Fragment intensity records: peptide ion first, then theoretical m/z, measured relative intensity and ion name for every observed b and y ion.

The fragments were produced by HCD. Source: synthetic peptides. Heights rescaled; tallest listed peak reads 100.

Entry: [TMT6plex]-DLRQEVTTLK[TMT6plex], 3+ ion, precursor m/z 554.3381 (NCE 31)
295.707 1 y3 2+
307.695 12 b3 2+
345.197 44 b1
371.724 4 b4 2+
376.276 20 y1
436.245 32 b5 2+
458.281 3 b2
485.780 12 b6 2+
489.360 17 y2
536.303 10 b7 2+
586.827 7 b8 2+
590.407 20 y3
602.367 1 y8 2+
614.382 2 b3
643.369 7 b9 2+
658.909 100 y9 2+
691.455 29 y4
790.524 16 y5
871.484 2 b5
970.552 1 b6
1047.625 5 y7
1172.647 1 b8

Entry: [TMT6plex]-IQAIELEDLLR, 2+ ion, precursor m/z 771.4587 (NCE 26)
175.119 44 y1
288.203 4 y2
343.254 69 b1
401.287 100 y3
471.313 26 b2
516.314 29 y4
542.350 21 b3
645.357 5 y5
655.434 24 b4
758.441 24 y6
784.477 35 b5
887.483 13 y7
897.561 10 b6
1000.567 11 y8
1026.603 21 b7
1071.604 17 y9
1141.630 68 b8
1199.663 37 y10
1254.714 13 b9
1367.798 14 b10

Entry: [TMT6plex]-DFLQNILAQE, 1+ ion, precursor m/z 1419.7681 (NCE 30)
345.197 11 b1
492.266 12 b2
605.350 24 b3
733.408 36 b4
815.426 1 y7
847.451 60 b5
928.510 1 y8
960.535 100 b6
1073.619 92 b7
1075.578 1 y9
1144.656 73 b8
1272.715 41 b9

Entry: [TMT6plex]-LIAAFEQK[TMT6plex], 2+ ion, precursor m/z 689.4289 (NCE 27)
343.254 93 b1
376.276 27 y1
456.338 100 b2
504.334 54 y2
527.375 56 b3
598.413 49 b4
633.377 39 y3
745.481 28 b5
780.445 50 y4
851.482 59 y5
874.524 37 b6
922.520 75 y6
1002.582 15 b7
1035.604 81 y7